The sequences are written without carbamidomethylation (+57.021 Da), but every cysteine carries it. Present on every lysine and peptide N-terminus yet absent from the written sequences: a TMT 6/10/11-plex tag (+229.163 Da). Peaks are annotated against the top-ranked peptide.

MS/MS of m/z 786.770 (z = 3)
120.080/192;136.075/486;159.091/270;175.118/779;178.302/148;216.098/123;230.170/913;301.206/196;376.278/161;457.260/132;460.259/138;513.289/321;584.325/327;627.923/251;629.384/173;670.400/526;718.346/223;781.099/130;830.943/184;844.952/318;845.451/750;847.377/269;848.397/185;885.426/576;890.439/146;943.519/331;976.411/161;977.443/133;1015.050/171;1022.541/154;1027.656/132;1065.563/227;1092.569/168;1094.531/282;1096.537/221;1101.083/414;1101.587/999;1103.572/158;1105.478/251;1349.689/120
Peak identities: 175.12 = y1, 670.40 = y5, 1027.66 = y6, 460.26 = b2, 718.35 = b4, 847.38 = b5, 1105.48 = b7, 844.95 = b10^2, 457.26 = y3-NH3, 781.10 = precursor-NH3^3, 159.09 = imm W, 230.17 = cleaved tag
ID: TEEEEEELLKPVWIR (near certain)
Modifications: only the fixed ones
Chemical formula: C101[13C]8H174N22[15N]2O33
Share of listed intensity explained: 34%
Backbone bonds with an ion: 7 of 14
Protein match: Ribonuclease 3 (Drosha, Q5HZJ0)
Order not shown by the fragments: T1-E2, P11-I14

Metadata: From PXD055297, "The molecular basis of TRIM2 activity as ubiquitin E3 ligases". The study's record names Homo sapiens and Mus musculus. Sample conditions: method: TMT isobaric labelling, high pH reversed-phase fractionation, nanoLC-MS/MS DDA; fraction: fraction 10. Digestion protease: trypsin. Fragmentation: HCD.